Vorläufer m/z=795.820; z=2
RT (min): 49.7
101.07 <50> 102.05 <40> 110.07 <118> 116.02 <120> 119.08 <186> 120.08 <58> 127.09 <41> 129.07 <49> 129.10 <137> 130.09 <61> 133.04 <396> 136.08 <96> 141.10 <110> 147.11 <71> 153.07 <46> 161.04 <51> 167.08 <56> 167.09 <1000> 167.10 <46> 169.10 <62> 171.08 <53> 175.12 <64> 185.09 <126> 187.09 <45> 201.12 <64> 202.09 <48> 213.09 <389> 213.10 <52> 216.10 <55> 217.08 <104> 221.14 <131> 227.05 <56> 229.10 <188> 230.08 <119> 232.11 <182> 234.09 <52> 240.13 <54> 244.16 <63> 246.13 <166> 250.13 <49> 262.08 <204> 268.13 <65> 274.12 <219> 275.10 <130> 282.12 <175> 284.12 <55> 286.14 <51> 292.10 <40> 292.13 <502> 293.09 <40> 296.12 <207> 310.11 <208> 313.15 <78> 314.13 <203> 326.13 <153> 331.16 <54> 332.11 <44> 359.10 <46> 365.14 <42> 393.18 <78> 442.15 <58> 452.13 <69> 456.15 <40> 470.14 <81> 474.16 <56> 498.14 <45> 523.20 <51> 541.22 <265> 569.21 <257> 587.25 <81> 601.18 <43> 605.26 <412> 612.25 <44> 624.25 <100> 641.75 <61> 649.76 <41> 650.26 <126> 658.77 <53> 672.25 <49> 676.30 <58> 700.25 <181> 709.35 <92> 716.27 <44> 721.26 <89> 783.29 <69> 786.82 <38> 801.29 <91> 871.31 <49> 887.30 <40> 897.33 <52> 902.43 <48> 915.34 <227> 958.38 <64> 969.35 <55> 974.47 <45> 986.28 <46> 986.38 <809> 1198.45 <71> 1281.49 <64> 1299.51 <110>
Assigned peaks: [(292.13, "y2"), (393.18, "y3"), (605.26, "y5"), (676.30, "y6"), (569.21, "b4"), (700.25, "b5"), (801.29, "b6"), (915.34, "b7"), (986.38, "b8"), (1198.45, "b10"), (1299.51, "b11"), (650.26, "b11(2+)"), (274.12, "y2-H2O"), (587.25, "y5-H2O"), (783.29, "b6-H2O"), (897.33, "b7-H2O"), (969.35, "b8-NH3"), (1281.49, "b11-H2O"), (721.26, "b12-H2O(2+)"), (232.11, "a2"), (541.22, "a4"), (672.25, "a5"), (958.38, "a8"), (786.82, "precursor-H2O(2+)"), (284.12, "int APD"), (296.12, "int PDT-H2O"), (314.13, "int PDT"), (470.14, "int C[+57.0215]DH[+57.0215]"), (474.16, "int PDTC[+57.0215]"), (601.18, "int C[+57.0215]DH[+57.0215]M"), (110.07, "immonium H"), (133.04, "immonium C(cam)")]
Likeliest peptide: VC[+57.0215]DH[+57.0215]MTNAPDTC[+57.0215]I - 0.60; [+57.0215]-VC[+57.0215]DHMTNAPDTC[+57.0215]I - 0.10

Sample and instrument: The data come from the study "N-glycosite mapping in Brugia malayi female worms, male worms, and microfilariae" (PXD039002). Sample: Brugia malayi. Worm lysis in SDS/DTT, FASP trypsin digestion, optional Fbs1-GYR N-glycopeptide enrichment, PNGase F deglycosylation in 18O water; nanoLC C18 (Aurora 25 cm) 180 min gradient, Q Exactive, top-10 stepped-energy HCD, technical triplicates. Experimental condition: material: microfilariae; time: microfilariae; treatment: PNGase F deglycosylation in 18O water; extract: total tryptic peptides (no enrichment). Digestion of the proteins employed trypsin. MS/MS on Q Exactive, fragmentation by HCD.